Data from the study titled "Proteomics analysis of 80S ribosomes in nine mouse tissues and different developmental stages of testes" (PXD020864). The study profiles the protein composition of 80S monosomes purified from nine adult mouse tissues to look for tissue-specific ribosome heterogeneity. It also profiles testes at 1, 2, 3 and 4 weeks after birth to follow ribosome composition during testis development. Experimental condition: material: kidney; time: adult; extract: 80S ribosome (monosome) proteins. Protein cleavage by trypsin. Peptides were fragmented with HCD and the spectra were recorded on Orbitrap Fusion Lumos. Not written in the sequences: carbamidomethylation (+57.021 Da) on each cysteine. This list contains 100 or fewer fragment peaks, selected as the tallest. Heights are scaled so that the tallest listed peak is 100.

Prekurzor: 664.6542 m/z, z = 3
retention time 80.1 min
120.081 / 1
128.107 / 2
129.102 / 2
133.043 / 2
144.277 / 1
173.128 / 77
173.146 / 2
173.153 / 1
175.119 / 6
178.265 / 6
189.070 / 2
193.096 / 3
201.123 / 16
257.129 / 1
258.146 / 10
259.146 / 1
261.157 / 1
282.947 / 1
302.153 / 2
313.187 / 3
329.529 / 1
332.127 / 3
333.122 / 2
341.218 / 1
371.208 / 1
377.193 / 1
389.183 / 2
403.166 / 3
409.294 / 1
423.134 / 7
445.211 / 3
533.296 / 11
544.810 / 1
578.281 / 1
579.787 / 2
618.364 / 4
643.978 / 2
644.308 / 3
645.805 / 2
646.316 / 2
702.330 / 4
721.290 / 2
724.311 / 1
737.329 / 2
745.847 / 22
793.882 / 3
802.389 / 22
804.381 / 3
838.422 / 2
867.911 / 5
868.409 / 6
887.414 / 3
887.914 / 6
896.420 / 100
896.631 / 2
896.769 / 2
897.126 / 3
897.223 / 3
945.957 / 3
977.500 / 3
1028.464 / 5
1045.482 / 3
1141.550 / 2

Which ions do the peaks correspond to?
175.12 = y1 | 533.30 = y4 | 1045.48 = y8 | 579.79 = y9 2+ | 702.33 = y11 2+ | 745.85 = y12 2+ | 802.39 = y13 2+ | 867.91 = y14 2+ | 896.42 = y15 2+ | 945.96 = y16 2+ | 201.12 = b2 | 258.15 = b3 | 389.18 = b4 | 1028.46 = y8-NH3 | 1141.55 = y9-NH3 | 737.33 = y12-NH3 2+ | 793.88 = y13-NH3 2+ | 887.41 = y15-H2O 2+ | 887.91 = y15-NH3 2+ | 173.13 = a2 | 189.07 = internal GM | 302.15 = internal GML | 333.12 = internal SNM | 120.08 = imm. F | 868.41 = y14 2+ isotope

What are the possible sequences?
1. TVGMLSNMISFYDMARR (99%)

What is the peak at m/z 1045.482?
Peak at m/z 1045.482, assigned y8: the last 8 residues (SFYDMARR), charge 1+.

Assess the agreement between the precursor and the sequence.
The calculated m/z comes out at 664.6548, for an error of -1.0 ppm.

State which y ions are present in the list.
y1, y4, y8, y9, y11, y12, y13, y14, y15 and y16.